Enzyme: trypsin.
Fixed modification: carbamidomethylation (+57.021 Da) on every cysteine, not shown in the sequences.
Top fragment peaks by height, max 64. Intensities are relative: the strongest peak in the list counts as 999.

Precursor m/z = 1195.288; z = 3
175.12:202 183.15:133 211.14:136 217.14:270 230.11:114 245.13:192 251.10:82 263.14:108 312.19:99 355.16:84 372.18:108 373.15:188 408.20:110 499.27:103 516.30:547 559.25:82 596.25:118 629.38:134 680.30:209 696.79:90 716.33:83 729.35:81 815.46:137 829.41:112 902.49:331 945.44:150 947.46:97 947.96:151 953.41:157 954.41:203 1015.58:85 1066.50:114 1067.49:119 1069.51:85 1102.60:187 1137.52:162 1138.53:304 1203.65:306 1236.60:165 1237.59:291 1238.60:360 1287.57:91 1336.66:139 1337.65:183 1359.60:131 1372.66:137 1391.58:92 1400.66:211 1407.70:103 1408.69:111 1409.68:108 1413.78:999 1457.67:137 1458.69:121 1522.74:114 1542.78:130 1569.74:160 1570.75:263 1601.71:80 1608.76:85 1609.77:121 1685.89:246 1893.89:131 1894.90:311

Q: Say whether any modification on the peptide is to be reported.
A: None to report.

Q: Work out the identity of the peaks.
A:
- 1413.78: y12+
- 516.30: y4+
- 902.49: y7+
- 1203.65: y10+
- 1138.53: b10-H2O+
- 217.14: int MI-CO
- 1570.75: b14+
- 1685.89: y15+
- 1400.66: b12+
- 175.12: y1+
- 245.13: int MI
- 373.15: b3+
- 1102.60: y9+
- 945.44: b8+
- 815.46: y6+
- 1372.66: a12+
- 1457.67: b13+
- 211.14: int PI
- 629.38: y5+
- 183.15: int PI-CO
- 1542.78: a14+
- 230.11: int TQ
- 499.27: y4-NH3+
- 312.19: int PIT
- 1287.57: b11+
- 1015.58: y8+
- 559.25: b5+
- 729.35: b13++

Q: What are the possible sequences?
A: AWDVSTERPNMIGITQVGSQPITSISWLPMLR [99%]

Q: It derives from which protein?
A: Transducin/WD40 repeat-like superfamily protein (TWD40-1, F4J0P2), residues 228 to 259; number of other genes with the same peptide: 5.

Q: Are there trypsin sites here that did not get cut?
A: No.

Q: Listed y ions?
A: y1, y4, y5, y6, y7, y8, y9, y10, y12 and y15.